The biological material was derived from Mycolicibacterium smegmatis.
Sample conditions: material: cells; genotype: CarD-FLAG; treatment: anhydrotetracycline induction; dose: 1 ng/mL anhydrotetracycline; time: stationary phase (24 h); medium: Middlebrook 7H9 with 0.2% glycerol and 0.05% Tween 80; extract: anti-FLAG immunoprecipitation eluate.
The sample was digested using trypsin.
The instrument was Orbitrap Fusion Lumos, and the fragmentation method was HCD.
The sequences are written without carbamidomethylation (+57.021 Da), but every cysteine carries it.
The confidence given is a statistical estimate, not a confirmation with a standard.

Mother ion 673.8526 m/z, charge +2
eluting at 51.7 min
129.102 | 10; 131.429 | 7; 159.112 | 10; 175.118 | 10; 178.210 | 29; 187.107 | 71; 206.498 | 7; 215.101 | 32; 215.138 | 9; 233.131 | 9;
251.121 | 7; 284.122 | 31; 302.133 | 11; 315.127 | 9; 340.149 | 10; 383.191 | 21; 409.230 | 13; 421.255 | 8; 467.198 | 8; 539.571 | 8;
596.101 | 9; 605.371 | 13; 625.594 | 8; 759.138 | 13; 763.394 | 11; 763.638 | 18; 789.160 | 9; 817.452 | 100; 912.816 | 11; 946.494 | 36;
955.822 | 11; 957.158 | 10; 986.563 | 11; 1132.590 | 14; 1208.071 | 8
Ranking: {"DVSVEPDAIFVR": "near certain"}
Modifications: none
Calculated mass: 1345.6878 Da
Explained intensity: 60%
Bonds covered: 7 of 11
Precursor neutral mass: 1345.691 Da
Residues whose order the peaks leave open: D1-V2, P6-D7, A8-I9, F10-V11
Peak identities: y7 = 817.452 | a2 = 187.107 | y8 = 946.494 | b2 = 215.101 | b3-H2O = 284.122 | b4-H2O = 383.191 | y10 = 1132.590 | y5 = 605.371 | y7 2+ = 409.230 | b3 = 302.133 | y1 = 175.118 | y3 = 421.255